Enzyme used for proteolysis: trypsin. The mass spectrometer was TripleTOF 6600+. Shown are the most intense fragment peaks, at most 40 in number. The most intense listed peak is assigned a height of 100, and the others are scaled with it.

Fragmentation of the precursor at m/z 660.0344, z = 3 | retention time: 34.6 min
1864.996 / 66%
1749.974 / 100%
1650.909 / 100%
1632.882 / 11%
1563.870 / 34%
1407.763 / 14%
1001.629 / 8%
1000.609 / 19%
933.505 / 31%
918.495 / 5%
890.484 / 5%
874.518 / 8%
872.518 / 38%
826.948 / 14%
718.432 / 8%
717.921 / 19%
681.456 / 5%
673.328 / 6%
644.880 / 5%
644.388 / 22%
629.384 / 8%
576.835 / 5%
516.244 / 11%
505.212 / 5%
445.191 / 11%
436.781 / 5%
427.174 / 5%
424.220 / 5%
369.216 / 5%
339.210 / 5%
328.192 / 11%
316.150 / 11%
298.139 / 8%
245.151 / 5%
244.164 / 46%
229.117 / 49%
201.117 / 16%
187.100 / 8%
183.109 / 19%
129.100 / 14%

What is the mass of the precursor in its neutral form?
Subtract 1.00728 from the m/z and multiply the result by 3: 1977.081 Da.

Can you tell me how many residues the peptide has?
Peptide length = 18 residues.

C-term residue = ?
K, lysine.

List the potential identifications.
LDVSEFSSLKPFITGLPK
Reliability: firm

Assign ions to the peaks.
1650.909 is y15, 1749.974 is y16, 1864.996 is y17, 229.117 is b2, 244.164 is y2, 872.518 is y8, 1563.870 is y14, 644.388 is y12(2+), 717.921 is y13(2+), 1000.609 is y9, 316.150 is internal VSE, 328.192 is b3, 1632.882 is y15-18, 298.139 is internal VSE-18, 673.328 is b6-18